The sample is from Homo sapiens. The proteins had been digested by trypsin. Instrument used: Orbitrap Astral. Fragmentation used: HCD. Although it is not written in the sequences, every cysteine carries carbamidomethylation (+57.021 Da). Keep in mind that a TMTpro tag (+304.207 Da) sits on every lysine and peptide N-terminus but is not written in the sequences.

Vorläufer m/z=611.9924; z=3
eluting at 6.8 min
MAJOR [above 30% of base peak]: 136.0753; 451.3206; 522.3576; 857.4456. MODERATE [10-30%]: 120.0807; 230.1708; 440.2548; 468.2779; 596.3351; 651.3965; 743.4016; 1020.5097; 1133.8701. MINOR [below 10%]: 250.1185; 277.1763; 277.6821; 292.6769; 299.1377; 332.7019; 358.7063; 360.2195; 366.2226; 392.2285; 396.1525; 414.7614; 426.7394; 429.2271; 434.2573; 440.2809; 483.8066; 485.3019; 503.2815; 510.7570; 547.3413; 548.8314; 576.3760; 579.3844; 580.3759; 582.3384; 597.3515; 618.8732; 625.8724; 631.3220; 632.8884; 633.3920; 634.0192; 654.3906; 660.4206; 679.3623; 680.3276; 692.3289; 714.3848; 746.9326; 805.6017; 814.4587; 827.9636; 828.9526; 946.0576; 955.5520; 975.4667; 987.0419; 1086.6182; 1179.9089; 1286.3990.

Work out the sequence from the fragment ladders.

Converting the precursor at m/z 611.9924 (3+) to neutral mass gives 1832.955 Da.

Series: y; read from: C-terminus; start: water plus a proton (19.018):
y1 451.3206: +432.3028 = K(+304.21)
y2 522.3576: +71.0370 = A
y3 651.3965: +129.0389 = E
y4 814.4587: +163.0622 = Y
Taking the last y ion from MH+ leaves 1019.50 = an open gap

Series: b; read from: N-terminus; start: a proton (1.007):
b1 468.2779: +467.2706 = Y with the terminal +304.21
b2 596.3351: +128.0572 = Q
b3 743.4016: +147.0665 = F
b4 857.4456: +114.0440 = N
b5 1020.5097: +163.0641 = Y

The assignment is YQFNYYEAK, and calculation gives its mass as 1832.959 Da.

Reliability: 99%
Annotation:
y1+ +K 451.32
y2+ +A 522.36
y3+ +E 651.40
y4+ +Y 814.46
b1+ +Y 468.28
b2+ +Q 596.34
b3+ +F 743.40
b4+ +N 857.45
b5+ +Y 1020.51
y3-H2O+ 633.39
a1+ 440.28
immonium F 120.08
immonium Y 136.08